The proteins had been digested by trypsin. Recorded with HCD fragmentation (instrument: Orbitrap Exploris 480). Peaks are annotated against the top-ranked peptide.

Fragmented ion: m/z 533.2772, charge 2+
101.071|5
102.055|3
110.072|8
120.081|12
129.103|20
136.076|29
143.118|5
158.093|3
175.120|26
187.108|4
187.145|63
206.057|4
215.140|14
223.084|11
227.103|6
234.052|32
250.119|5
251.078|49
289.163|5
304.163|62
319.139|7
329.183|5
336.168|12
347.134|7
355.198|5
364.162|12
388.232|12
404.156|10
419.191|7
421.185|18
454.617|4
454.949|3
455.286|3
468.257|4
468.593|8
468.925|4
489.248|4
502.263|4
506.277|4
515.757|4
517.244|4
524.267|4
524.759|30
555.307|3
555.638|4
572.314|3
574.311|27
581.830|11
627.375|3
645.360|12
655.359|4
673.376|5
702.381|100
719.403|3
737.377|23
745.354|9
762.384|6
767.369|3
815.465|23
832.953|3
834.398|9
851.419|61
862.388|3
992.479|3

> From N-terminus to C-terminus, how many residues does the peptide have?
Peptide length = 8 residues.

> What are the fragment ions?
y1 +R	175.120
y2 +N	289.163
y3 +V	388.232
y4 +W	574.311
y5 +Y	737.377
y6 +N	851.419
b2 +TL	215.140
b3 +N	329.183
y1-NH3	158.093
y6-NH3	834.398
a2	187.145
imm(Y)	136.076

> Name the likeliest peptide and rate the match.
TLNYWVNR
P(correct): 99%
Alternatives: none found